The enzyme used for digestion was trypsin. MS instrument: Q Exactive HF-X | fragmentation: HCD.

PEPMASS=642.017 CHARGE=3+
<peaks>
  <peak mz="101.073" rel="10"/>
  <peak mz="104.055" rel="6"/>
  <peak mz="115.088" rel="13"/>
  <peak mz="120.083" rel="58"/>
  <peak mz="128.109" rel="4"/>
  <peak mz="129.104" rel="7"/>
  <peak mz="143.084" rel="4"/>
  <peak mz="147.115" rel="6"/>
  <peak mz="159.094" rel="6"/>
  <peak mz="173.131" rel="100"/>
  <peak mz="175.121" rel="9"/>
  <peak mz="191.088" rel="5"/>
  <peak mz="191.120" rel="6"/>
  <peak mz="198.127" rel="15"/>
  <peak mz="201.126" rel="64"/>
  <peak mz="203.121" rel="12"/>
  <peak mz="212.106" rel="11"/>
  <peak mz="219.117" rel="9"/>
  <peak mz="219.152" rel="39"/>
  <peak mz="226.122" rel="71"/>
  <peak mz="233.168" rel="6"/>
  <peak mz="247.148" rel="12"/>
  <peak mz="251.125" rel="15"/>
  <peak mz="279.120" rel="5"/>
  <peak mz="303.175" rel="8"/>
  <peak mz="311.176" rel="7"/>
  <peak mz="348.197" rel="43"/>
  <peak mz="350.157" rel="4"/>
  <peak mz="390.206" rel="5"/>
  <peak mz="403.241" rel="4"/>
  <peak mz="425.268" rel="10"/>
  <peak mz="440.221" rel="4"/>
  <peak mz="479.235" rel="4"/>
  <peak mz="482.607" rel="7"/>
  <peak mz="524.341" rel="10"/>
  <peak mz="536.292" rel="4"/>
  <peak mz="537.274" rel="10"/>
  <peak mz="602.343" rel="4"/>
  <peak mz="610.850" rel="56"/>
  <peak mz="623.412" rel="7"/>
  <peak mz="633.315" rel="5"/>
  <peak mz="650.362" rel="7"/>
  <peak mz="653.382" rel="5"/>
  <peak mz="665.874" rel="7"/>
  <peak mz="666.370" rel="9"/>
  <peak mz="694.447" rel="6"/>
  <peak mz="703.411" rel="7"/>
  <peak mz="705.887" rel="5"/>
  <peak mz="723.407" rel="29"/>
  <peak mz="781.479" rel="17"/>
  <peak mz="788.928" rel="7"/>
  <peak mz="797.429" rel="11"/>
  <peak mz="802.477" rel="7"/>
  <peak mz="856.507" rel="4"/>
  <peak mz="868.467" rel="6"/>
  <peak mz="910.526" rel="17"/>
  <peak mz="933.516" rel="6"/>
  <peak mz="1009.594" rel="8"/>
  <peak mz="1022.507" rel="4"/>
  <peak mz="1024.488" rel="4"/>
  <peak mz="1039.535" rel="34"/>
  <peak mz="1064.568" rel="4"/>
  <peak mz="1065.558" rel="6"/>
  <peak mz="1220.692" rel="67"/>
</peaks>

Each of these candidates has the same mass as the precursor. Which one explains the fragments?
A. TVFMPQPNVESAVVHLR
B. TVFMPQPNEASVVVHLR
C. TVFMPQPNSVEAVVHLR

Option A, TVFMPQPNVESAVVHLR. For the b and y ions, the match counts are 14 for A, 11 for B and 12 for C.

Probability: 0.99
Peaks accounted for:
ion	m/z
imm. Q	101.073
imm. M	104.055
imm. F	120.083
a2	173.131
y1	175.121
PQ-CO internal	198.127
b2	201.126
PN internal	212.106
VF-CO internal	219.152
PQ internal	226.122
VF internal	247.148
FM-CO internal	251.125
FM internal	279.120
PNV internal	311.176
b3	348.197
y3	425.268
PNVE internal	440.221
b4	479.235
y4	524.341
PQPNV internal	536.292
y11-NH3++	602.343
y11++	610.850
y5	623.412
y12-H2O++	665.874
y12-NH3++	666.370
y6	694.447
y13++	723.407
y7	781.479
y14++	788.928
y8	910.526
y9	1009.594
y11	1220.692